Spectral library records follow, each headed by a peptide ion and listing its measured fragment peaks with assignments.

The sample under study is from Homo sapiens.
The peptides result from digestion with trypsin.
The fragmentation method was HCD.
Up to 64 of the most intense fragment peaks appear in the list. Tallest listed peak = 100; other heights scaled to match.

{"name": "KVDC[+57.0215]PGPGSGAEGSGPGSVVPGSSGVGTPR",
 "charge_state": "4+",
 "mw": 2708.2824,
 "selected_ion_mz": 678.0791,
 "mz_array": [224.103, 242.112, 270.073, 272.171, 276.156, 281.124, 287.098, 311.135, 325.115, 341.182, 342.141, 343.198, 386.167, 418.140, 430.242, 440.248, 448.734, 457.739, 469.214, 478.266, 503.228, 513.738, 514.240, 524.246, 529.308, 586.331, 623.314, 645.260, 653.293, 654.883, 657.306, 660.782, 661.050, 672.317, 673.363, 710.373, 760.399, 778.912, 781.341, 790.344, 799.349, 809.444, 817.418, 830.871, 839.880, 848.888, 896.460, 897.450, 898.415, 914.470, 920.476, 937.505, 946.481, 955.433, 1012.551, 1013.545, 1014.536, 1026.465, 1068.546, 1155.501, 1183.566, 1299.566, 1356.595, 1357.600],
 "intensity_array": [6, 5, 3, 5, 4, 4, 15, 3, 4, 4, 3, 3, 3, 4, 16, 4, 10, 57, 4, 4, 9, 3, 4, 4, 3, 12, 3, 3, 4, 3, 6, 4, 4, 4, 8, 25, 8, 3, 7, 11, 7, 17, 16, 6, 8, 5, 6, 3, 7, 100, 7, 10, 3, 5, 3, 9, 4, 7, 5, 6, 3, 5, 5, 6],
 "ion": ["int PGS-H2O", "int PGS", "", "y2", "", "", "", "", "", "int PGSV", "", "b3", "int PGSSG", "", "y4", "int PGSVV", "y10-H2O++", "y10++", "b10-H2O++", "", "b4", "b11++", "b11++ isotope", "", "y5", "y6", "", "", "", "", "b6", "", "", "", "y7", "", "y8", "", "", "b18-H2O++", "b18++", "", "y9", "", "b19-H2O++", "b19++", "y10-H2O", "y10-NH3", "b9", "y10", "", "", "", "b10", "", "y11", "", "b11", "", "b12", "", "b14", "b15", "b15 isotope"]}
Reliability: secure, 99%